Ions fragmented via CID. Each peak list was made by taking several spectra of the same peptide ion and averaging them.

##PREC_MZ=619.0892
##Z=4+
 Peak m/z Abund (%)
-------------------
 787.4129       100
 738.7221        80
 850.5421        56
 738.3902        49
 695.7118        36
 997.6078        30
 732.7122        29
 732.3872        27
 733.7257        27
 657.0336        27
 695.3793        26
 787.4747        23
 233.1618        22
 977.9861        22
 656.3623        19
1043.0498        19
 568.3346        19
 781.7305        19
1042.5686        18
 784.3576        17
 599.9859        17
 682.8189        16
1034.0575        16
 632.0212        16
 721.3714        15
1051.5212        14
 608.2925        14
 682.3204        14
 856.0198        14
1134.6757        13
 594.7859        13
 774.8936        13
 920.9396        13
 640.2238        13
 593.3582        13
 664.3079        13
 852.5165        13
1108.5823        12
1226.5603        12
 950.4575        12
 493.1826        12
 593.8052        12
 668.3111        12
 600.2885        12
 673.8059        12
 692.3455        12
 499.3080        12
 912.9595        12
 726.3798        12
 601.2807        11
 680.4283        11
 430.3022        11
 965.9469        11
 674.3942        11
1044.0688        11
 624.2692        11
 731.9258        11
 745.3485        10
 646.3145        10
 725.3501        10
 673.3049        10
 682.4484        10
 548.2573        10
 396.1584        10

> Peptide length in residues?
22 residues.

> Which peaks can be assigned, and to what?
- 430.30: y4
- 680.43: y6 +HL
- 850.54: y8 +GL
- 997.61: y9 +F
- 499.31: y9²⁺
- 1134.68: y10 +H
- 674.39: y12²⁺ +NV
- 787.47: y14²⁺ +IL
- 856.02: y15²⁺ +H
- 657.03: y18³⁺ +GNS
- 1042.57: y19²⁺ +D
- 695.38: y19³⁺
- 738.39: y20³⁺ +E
- 787.41: y21³⁺ +F
- 738.72: b20³⁺
- 1034.06: y19-NH3²⁺
- 233.16: a2
- 396.16: internal-GNSH
- 695.71: y19³⁺ 13C

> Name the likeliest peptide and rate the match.
IFEDGNSHILNVHFGLHLGILK 99%

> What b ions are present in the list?
b20.

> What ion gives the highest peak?
Identity of m/z 787.4129: y21³⁺ - the last 21 residues (FEDGNSHILNVHFGLHLGILK), charge 3+.